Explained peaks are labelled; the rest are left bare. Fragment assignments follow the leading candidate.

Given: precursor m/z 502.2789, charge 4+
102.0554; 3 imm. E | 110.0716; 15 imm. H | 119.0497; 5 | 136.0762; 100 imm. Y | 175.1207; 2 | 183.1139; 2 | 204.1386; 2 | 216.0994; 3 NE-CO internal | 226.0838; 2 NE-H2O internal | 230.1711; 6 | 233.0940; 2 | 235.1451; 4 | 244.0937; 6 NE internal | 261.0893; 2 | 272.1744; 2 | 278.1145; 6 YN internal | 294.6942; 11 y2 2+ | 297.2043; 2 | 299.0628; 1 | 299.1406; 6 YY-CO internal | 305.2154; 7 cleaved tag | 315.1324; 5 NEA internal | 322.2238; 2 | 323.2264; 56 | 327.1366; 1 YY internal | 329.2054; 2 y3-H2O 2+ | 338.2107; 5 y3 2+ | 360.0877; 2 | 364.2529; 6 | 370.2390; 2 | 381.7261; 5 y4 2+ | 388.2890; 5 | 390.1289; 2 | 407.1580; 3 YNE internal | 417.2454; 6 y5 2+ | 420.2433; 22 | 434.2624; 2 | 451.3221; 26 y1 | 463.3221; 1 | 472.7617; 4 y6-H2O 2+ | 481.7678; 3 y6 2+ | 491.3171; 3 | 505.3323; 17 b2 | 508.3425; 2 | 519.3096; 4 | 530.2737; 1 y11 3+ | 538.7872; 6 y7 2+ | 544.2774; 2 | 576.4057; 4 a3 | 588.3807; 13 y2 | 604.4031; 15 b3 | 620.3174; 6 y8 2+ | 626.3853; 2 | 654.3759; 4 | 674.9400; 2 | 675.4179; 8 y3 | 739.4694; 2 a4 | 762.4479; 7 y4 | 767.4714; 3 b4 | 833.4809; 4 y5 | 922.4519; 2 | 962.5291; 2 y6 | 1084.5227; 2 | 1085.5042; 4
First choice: (tmtpro)-ISVYYNEASSHK(tmtpro) (firm)
PTMs: a TMTpro tag on the N-terminus and a TMTpro tag on K12; Molecular formula: C78[13C]14H142N18[15N]4O27; Calculated monoisotopic mass: 2005.0766 Da; Bonds covered: 11 of 11; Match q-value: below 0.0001; From protein: Tubulin beta-3 chain (Tubb3, Q9ERD7); Location: 47-58; Taxon: Mus musculus; Measured neutral mass: 2005.086 Da; Stretches of unproven order: none

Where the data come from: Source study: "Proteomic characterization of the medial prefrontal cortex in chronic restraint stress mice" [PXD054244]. In terms of species, the sample is from Mus musculus. Experimental condition: material: medial prefrontal cortex. The digestion used trypsin. MS instrument: Orbitrap Fusion Lumos.